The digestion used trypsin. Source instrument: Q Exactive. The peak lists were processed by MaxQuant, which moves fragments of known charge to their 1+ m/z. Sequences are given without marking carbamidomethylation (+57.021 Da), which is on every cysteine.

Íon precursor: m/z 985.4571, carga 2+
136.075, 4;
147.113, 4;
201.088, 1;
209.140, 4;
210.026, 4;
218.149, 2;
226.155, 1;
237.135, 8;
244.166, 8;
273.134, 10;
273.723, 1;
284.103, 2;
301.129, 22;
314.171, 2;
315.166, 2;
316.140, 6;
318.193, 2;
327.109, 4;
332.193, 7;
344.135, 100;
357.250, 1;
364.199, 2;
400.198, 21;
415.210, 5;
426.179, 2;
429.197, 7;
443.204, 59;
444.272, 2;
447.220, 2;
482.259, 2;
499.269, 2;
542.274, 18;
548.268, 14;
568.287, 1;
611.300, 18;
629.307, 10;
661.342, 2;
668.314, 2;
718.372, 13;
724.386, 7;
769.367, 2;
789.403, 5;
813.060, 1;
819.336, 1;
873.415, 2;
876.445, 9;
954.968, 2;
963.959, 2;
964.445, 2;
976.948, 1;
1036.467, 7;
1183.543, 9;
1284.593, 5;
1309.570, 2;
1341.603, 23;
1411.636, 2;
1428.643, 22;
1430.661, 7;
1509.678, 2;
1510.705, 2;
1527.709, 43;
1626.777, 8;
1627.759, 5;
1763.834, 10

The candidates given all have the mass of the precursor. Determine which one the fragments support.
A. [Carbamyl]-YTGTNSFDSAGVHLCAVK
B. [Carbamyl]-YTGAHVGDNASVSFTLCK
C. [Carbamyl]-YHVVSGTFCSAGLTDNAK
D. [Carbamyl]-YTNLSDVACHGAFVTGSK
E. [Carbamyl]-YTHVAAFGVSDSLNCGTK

(C)
The b and y ions that match come to 2 for A, 2 for B, 22 for C, 2 for D and 3 for E.

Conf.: strong, 90%
Explained peaks: 344.135 = b2 | 443.204 = b3 | 1527.709 = y15 | 1341.603 = y13 | 1428.643 = y14 | 542.274 = b4 | 611.300 = b5-H2O | 548.268 = y5 | 718.372 = y7 | 629.307 = b5 | 1763.834 = y17 | 876.445 = y9 | 1183.543 = y11 | 237.135 = internal HV | 1626.777 = y16 | 1036.467 = y10 | 332.193 = y3 | 316.140 = a2 | 1284.593 = y12 | 415.210 = a3 | 789.403 = y8 | 209.140 = internal HV-CO | 147.113 = y1 | 136.075 = imm. Y | 447.220 = y4 | 1510.705 = y15-NH3 | 769.367 = b7-H2O | 218.149 = y2 | 1309.570 = b12 | 668.314 = b6-H2O | 315.166 = y3-NH3 | 661.342 = y6 | 873.415 = y17-H2O++ | 1509.678 = y15-H2O | 976.948 = prec-NH3++